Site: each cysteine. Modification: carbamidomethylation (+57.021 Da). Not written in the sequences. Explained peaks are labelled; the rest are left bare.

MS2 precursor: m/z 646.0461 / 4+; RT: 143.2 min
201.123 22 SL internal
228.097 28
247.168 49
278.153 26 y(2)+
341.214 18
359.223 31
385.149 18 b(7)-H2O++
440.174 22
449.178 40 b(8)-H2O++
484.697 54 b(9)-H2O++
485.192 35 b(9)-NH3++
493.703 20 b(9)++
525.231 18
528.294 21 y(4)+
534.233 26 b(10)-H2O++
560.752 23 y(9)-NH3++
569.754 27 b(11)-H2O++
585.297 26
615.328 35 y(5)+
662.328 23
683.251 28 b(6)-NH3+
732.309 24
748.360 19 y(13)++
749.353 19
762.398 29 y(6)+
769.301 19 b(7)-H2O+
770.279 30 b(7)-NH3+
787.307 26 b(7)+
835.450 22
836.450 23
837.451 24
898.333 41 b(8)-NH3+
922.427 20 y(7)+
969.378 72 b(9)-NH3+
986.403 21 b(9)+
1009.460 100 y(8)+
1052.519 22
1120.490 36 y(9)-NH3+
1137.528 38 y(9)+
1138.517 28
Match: QTMSHDSQAVASSLQSCFSHLMK picked at isotope +1, strong
Mods: only the fixed ones
Monoisotopic mass: 2579.1567 Da
Bonds covered: 10 of 22
Protein match: Mannose-6-phosphate isomerase (MPI, P34949)
Protein positions: 181-203
Species: Homo sapiens
Measured neutral mass: 2580.155 Da (M+1 peak)
Residues whose order the peaks leave open: Q1-S7, Q8-A9, A11-L14, H20-L21, M22-K23

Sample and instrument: Organism of origin: Homo sapiens. The sample: material: colon mucosa biopsy; clinical group: rheumatoid arthritis, gastrointestinal healthy; method: label-free LC-MS/MS, Q Exactive Plus, positive DDA. The peptides come from proteins digested with trypsin. The peptide ions were fragmented by HCD.